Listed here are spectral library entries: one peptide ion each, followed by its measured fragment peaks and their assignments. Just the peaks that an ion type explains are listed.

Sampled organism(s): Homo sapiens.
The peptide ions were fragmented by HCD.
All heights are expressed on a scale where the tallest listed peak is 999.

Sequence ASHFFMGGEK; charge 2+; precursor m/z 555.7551
815.373   999 (y7)
476.721   888 (y8^2)
668.307   683 (y6)
110.071   544 (imm H)
129.102   343 (y1-H2O)
296.134   302 (b3)
147.113   250 (y1)
278.125   244 (b3-H2O)
521.239   218 (y5)
390.198   211 (y4)
130.086   169 (y1-NH3)
520.236   169 (y9^2)
285.133   164 (internal HF)
443.202   141 (b4)
225.097   140 (internal SH)
257.139   112 (internal HF-CO)
120.081   91 (imm F)
333.175   91 (y3)
952.431   84 (y8)
415.210   45 (a4)
131.081   38 (a2)
Reliability: firm, 99%

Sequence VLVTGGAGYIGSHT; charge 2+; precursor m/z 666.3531
213.161   999 (b2)
1020.483   758 (y11)
185.166   613 (a2)
919.435   560 (y10)
1119.551   315 (y12)
734.352   266 (y7)
401.182   227 (y4)
862.411   206 (y9)
136.077   177 (imm Y)
514.268   162 (y5)
334.180   159 (internal GYI)
312.230   141 (b3)
421.212   137 (internal YIGS)
901.416   125 (y10-H2O)
Reliability: good, 90%

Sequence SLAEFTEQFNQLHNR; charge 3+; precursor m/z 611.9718
173.130   999 (a2)
201.125   410 (b2)
426.223   253 (y3)
817.896   243 (y13^2 iso1)
928.480   202 (y7)
817.394   201 (y13^2)
781.411   175 (y6)
289.164   168 (y2)
643.819   163 (y10^2)
717.855   161 (y11^2 iso1)
717.355   160 (y11^2)
1056.541   141 (y8)
539.309   140 (y4)
201.088   132 (internal AE)
120.082   114 (imm F)
272.162   109 (b3)
1185.584   80 (y9)
667.367   79 (y5)
520.263   77 (y8-NH3^2)
593.296   70 (y9^2)
781.875   70 (y12^2)
809.381   69 (y13-NH3^2 iso1)
249.125   67 (internal FT)
175.120   66 (y1)
773.371   65 (b13^2)
808.885   58 (y13-NH3^2)
173.094   56 (internal AE-CO)
708.843   55 (y11-NH3^2)
772.870   51 (y12-H2O^2)
Reliability: firm, 99%

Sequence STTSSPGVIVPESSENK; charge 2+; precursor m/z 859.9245
790.355   999 (y7)
1255.651   619 (y12)
889.422   365 (y8)
1002.508   287 (y9)
272.124   157 (b3-H2O)
628.328   124 (y12^2)
367.233   113 (internal PGVI)
446.186   110 (b5-H2O)
564.263   105 (y5)
254.149   100 (internal PGV)
466.300   97 (internal PGVIV)
1158.608   82 (y11)
171.077   77 (b2-H2O)
189.087   57 (b2)
359.158   55 (b4-H2O)
1342.681   53 (y13)
773.337   51 (y7-NH3)
772.349   50 (y7-H2O)
314.135   48 (internal PES)
401.168   46 (internal PESS)
155.082   45 (internal PG)
261.156   44 (y2)
699.329   27 (b8-H2O)
477.232   26 (y4)
644.253   25 (internal PESSEN)
1101.578   24 (y10)
227.102   24 (internal PE)
830.417   24 (b9)
1429.735   23 (y14)
Reliability: firm, 99%